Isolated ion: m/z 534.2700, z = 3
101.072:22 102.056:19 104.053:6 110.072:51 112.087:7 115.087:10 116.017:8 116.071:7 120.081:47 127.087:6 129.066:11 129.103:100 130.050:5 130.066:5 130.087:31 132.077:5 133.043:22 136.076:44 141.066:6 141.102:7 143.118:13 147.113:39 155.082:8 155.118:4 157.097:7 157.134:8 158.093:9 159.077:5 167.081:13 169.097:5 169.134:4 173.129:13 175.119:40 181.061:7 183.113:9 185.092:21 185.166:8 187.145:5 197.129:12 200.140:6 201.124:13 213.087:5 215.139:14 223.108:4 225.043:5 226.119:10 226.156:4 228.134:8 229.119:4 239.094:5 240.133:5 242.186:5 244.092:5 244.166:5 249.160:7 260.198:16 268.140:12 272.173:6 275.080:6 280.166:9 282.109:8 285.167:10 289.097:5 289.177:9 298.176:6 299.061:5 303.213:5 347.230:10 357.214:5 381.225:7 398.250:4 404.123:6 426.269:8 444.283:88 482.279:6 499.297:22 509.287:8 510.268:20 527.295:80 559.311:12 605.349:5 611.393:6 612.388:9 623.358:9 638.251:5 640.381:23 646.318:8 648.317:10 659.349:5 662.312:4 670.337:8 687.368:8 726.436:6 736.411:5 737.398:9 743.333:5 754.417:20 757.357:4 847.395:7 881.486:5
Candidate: QRLEINC(+57.02)QDPSIK
Conf.: 90%
Modified residues: carbamidomethylation on C7; Theoretical neutral mass: 1599.8039 Da; Share of listed intensity explained: 51%; Bond coverage: 11 of 12; Species: Homo sapiens; Order taken from the database: Q1-R2
Marked peaks: [(101.072, "a_1"), (102.056, "imm. E"), (112.087, "imm. R-17"), (129.103, "y_1-18"), (130.087, "y_1-17"), (133.043, "imm. C(cam)"), (147.113, "y_1"), (242.186, "y_2-18"), (260.198, "y_2"), (268.140, "b_2-17"), (280.166, "PSI-18 internal"), (285.167, "b_2"), (298.176, "PSI internal"), (347.230, "y_3"), (381.225, "b_3-17"), (398.250, "b_3"), (404.123, "C(+57.02)QD internal"), (426.269, "y_4-18"), (444.283, "y_4"), (499.297, "a_4"), (509.287, "b_4-18"), (510.268, "b_4-17"), (527.295, "b_4"), (559.311, "y_5"), (623.358, "b_5-17"), (640.381, "b_5"), (662.312, "b_11-18^2+"), (670.337, "y_6-17"), (687.368, "y_6"), (736.411, "b_6-18"), (737.398, "b_6-17"), (754.417, "b_6"), (847.395, "y_7")]

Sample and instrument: The biological material was derived from Homo sapiens. Sample conditions: material: peripheral blood mononuclear cells; treatment: inflammatory stimulation; extract: nuclear proteins; method: Q Exactive LC-MS/MS. Digestion protease: trypsin. For these spectra the fragmentation method was HCD.